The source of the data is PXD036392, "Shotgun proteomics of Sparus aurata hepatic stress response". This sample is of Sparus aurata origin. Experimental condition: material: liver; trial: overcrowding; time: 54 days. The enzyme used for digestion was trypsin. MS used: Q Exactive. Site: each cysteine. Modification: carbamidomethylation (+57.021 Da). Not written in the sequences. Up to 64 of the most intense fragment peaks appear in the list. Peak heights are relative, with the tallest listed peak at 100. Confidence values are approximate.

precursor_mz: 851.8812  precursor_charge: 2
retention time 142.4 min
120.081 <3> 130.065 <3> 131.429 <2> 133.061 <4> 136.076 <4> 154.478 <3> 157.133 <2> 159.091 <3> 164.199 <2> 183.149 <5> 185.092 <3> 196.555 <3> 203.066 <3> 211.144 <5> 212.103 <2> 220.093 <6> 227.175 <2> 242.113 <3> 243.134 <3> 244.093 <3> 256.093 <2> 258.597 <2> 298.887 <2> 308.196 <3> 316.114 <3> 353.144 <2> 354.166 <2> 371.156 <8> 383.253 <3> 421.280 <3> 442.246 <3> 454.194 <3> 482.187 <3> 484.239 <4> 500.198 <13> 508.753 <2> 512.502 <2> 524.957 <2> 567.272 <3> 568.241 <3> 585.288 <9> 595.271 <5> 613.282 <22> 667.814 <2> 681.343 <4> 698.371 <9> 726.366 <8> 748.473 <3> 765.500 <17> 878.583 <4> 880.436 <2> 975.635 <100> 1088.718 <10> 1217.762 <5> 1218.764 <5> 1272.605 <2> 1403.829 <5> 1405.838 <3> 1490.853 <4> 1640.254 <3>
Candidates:
1. VSAYM[Oxidation]SWINNVMASN - tentative, 55%
2. anything else - tentative, 45%
Measured neutral mass: 1701.748 Da
Assigned peaks:
ion	m/z
y2	220.093
imm Y	136.076
y1	133.061
imm W	159.091
b5	568.241
y2-NH3	203.066